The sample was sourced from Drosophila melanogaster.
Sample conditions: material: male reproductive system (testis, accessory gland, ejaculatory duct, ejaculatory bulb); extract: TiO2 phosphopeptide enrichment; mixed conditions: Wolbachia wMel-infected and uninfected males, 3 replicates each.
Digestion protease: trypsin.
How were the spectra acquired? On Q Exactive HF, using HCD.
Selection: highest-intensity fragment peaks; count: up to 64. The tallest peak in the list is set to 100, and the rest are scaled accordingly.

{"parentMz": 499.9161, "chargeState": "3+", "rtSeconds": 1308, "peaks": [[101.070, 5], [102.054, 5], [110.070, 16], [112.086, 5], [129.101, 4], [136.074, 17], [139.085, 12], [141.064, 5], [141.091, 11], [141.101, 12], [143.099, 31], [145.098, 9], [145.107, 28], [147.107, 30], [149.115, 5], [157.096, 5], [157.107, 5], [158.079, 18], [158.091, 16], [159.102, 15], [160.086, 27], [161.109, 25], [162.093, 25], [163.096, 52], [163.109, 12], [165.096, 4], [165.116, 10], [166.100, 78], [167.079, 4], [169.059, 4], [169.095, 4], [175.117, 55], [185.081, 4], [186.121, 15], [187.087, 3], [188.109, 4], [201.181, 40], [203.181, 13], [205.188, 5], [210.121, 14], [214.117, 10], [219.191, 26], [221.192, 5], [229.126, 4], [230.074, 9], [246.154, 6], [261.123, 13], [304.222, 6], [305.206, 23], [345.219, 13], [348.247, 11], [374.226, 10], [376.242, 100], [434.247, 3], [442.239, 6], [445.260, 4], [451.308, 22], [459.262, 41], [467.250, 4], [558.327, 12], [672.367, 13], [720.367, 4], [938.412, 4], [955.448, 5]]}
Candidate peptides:
* (+304.21)-APS(+79.97)ADNVNVAR [confident]
From protein: Probable elongation factor 1-beta (eEF1beta, O96827) | Precursor neutral mass: 1496.726 Da
Annotation: y1 at 175.117, y2 at 246.154, y3 at 345.219, y4 at 459.262, y5 at 558.327, y6 at 672.367, b1 at 376.242, y1-H2O at 157.107, y1-NH3 at 158.091, y2-NH3 at 229.126, y4-NH3 at 442.239, a1 at 348.247, parent-H3PO4^3+ at 467.250, immonium R-NH3 at 112.086, whole tag at 305.206